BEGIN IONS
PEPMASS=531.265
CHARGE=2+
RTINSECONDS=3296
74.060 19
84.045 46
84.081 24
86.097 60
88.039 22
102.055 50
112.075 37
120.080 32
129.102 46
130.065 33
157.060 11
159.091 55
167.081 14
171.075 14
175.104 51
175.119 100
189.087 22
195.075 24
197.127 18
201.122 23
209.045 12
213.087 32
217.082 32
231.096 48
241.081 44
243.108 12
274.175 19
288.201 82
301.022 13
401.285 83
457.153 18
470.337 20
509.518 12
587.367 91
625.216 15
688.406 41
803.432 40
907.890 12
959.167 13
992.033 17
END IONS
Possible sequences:
- EEDTWILR: near certain
Calculated monoisotopic mass: 1060.5189 Da
Share of listed intensity explained: 63%
Taxon: Nitrospira moscoviensis
Measured neutral mass: 1060.515 Da
Peak identities:
175.119 y1 +R
288.201 y2 +L
401.285 y3 +I
587.367 y4 +W
688.406 y5 +T
803.432 y6 +D
241.081 b2-H2O
457.153 b4-H2O
102.055 a1
231.096 a2
189.087 int DT-CO
217.082 int DT
74.060 immonium T
84.045 immonium E-H2O
86.097 immonium L/I
88.039 immonium D
159.091 immonium W

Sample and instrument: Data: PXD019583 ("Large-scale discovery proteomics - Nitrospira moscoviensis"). The sample material stems from Nitrospira moscoviensis. The sample: run type: fraction series; strain: M-1; genome: NZ_CP011801.1; material: cells; medium: NOB mineral salts medium with nitrite; setting: membrane bioreactor, steady state; extract: soluble protein fraction, high pH reversed-phase fractionated; fraction: high pH fraction 2. Peptides were produced with trypsin as the protease. The measurements were made on Q Exactive.